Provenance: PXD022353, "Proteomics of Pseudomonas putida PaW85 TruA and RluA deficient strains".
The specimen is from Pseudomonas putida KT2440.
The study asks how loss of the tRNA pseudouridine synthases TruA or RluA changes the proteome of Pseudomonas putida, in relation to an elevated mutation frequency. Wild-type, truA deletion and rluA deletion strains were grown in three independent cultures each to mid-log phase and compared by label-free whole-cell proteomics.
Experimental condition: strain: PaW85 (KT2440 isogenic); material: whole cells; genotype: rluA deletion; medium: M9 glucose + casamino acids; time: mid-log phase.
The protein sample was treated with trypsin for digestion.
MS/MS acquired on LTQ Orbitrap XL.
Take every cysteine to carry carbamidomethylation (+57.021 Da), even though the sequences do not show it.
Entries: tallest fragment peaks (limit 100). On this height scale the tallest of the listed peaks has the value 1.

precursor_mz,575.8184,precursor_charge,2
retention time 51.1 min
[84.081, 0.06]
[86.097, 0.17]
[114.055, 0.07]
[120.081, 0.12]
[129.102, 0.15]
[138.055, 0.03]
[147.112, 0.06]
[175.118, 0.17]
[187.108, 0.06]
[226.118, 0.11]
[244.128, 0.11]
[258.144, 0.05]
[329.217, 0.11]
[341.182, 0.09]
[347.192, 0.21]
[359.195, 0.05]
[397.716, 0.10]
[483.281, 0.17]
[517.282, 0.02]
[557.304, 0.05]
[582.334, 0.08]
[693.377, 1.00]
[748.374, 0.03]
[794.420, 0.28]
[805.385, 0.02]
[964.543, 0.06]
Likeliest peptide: VSGLTPGQVHR, firm, 98%
Chemical formula: C49H83N17O15; Calculated mass: 1149.6255 Da; Share of listed intensity explained: 66%; Bond coverage: 5 of 10; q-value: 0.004; Neutral mass: 1149.622 Da; Order not fixed by the main ion series: V1-S2, P6-H10
Assignments: 693.377: y6, 794.420: y7, 347.192: y6(2+), 86.097: immonium L/I, 175.118: y1, 226.118: b3-H2O, 244.128: b3, 397.716: y7(2+), 187.108: b2, 258.144: int. SGL, 517.282: y10-H2O(2+)